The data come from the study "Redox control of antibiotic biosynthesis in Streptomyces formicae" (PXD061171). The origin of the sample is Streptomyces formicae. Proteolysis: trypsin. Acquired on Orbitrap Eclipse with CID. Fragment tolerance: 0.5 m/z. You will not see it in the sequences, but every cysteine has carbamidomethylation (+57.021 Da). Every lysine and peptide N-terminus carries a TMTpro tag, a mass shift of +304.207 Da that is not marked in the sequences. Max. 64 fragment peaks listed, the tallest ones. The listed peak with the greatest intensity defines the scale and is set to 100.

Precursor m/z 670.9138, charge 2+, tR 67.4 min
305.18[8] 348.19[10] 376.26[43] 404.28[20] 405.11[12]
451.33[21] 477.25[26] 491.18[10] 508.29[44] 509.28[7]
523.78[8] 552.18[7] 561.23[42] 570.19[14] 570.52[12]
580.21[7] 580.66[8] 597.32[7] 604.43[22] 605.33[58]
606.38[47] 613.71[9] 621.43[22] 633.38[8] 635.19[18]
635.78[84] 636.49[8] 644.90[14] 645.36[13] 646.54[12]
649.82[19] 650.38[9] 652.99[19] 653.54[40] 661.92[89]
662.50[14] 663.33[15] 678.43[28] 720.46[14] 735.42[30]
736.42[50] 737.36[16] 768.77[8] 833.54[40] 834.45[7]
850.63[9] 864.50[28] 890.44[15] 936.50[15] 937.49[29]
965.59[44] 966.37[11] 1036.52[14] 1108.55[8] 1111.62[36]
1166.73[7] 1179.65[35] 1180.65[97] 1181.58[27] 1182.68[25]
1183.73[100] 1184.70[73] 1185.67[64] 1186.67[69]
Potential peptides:
#1 ATWGLGK - 99%
Modifications: only the fixed ones | Formula: C50[13C]14H103N11[15N]4O15 | Error: +1.6 ppm | Backbone bonds with an ion: 6 of 6
Fragment annotation: a1 (348.19), b1 (376.26), y1 (451.33), b2 (477.25), y2 (508.29), y2 isotope (509.28), y3-NH3 (604.43), y3 (621.43), b3-H2O (645.36), p-H2O++ (661.92), b3 (663.33), y4 (678.43), b4 (720.46), b5 (833.54), b5 isotope (834.45), y5 (864.50), b6 (890.44), y6 (965.59)